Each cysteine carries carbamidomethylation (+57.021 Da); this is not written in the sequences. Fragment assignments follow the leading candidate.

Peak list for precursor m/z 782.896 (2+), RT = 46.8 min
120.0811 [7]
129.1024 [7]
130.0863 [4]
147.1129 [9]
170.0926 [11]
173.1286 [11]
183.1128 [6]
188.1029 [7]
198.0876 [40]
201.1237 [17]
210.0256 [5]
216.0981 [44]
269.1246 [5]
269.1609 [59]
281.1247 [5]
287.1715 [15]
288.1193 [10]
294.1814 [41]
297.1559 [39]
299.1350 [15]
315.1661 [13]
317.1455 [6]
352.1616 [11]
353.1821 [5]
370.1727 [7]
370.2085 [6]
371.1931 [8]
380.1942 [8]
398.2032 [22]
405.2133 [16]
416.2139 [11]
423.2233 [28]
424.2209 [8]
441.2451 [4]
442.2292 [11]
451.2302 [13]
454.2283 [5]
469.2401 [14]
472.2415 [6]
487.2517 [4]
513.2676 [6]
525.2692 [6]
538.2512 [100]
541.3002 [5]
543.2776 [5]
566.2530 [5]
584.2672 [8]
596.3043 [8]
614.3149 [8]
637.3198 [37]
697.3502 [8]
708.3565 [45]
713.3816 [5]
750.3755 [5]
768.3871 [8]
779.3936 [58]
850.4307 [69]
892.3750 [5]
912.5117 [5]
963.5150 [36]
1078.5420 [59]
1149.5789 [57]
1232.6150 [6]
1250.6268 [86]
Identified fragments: 147.1129: y1 +K, 294.1814: y2 +F, 423.2233: y3 +E, 538.2512: y4 +N(+0.98), 637.3198: y5 +V, 708.3565: y6 +A, 779.3936: y7 +A, 850.4307: y8 +A, 963.5150: y9 +L, 1078.5420: y10 +D, 1149.5789: y11 +A, 1250.6268: y12 +T, 216.0981: b3 +GGT, 315.1661: b4 +V, 416.2139: b5 +T, 487.2517: b6 +A, 129.1024: y1-H2O, 130.0863: y1-NH3, 405.2133: y3-H2O, 1232.6150: y12-H2O, 198.0876: b3-H2O, 297.1559: b4-H2O, 398.2032: b5-H2O, 469.2401: b6-H2O, 584.2672: b7-H2O, 697.3502: b8-H2O, 768.3871: b9-H2O, 188.1029: a3, 287.1715: a4, 173.1286: TV-CO internal, 183.1128: TV-H2O internal, 201.1237: TV internal, 288.1193: TAD internal, 371.1931: ADLA internal, 120.0811: imm(F)
Putative peptide: GGTVTADLAAAVN(+0.98)EFK (99%)
Modified residues: deamidation on N13 | Formula: C68H109N17O25 | Monoisotopic mass: 1563.7781 Da | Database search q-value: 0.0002 | Protein: Large ribosomal subunit protein uL1 (rplA, P36236) | Protein positions: 143-158 | Taxon: Synechocystis sp. | Neutral mass: 1563.777 Da | Stretches of unproven order: G1-T3

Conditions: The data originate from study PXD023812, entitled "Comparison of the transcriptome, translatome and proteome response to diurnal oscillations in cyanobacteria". The sample derives from Synechocystis sp. PCC 6803 substr. GT-I. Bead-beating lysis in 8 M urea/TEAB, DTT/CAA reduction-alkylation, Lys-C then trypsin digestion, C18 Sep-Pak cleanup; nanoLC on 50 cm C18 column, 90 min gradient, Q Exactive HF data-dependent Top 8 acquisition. Conditions of this sample: strain: PCC 6803 substrain GT-I; material: cells; medium: BG-11; setting: turbidostat photobioreactor, artificial day-night light regime, 7% CO2. The digest was prepared with trypsin. Data were collected with HCD fragmentation on Q Exactive HF.